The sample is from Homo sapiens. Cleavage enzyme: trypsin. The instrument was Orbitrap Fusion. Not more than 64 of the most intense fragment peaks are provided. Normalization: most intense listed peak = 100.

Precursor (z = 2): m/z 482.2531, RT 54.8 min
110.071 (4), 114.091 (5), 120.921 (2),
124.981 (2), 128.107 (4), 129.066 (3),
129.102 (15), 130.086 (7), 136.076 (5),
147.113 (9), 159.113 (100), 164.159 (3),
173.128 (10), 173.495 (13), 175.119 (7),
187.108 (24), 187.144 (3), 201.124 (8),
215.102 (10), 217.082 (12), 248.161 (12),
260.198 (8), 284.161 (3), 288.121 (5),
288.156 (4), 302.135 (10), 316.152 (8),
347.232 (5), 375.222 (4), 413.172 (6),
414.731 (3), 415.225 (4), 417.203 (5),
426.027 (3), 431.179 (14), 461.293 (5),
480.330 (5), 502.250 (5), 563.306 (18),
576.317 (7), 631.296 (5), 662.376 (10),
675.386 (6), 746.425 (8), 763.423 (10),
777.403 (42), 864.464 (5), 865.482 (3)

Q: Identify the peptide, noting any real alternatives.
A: SVDVTDVTK
ID confidence: 99%
Competing matches: nothing close

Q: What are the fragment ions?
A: {"129.102": "y1-H2O", "130.086": "y1-NH3", "147.113": "y1", "159.113": "a2", "173.128": "int VT-CO", "187.108": "b2", "201.124": "int VT", "215.102": "int VD", "217.082": "int TD", "248.161": "y2", "302.135": "b3", "316.152": "int DVT", "347.232": "y3", "431.179": "int DVTD", "502.250": "b5", "563.306": "y5", "662.376": "y6", "777.403": "y7"}

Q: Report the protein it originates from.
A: Lysine-specific demethylase PHF2 (PHF2, O75151), residues 158 to 166.

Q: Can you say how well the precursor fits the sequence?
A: Taking 482.2533 as the calculated m/z, the error equals -0.4 ppm.

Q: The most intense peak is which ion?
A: m/z 159.113 is labelled a2, which refers to the first 2 residues (SV), charge 1+, minus CO.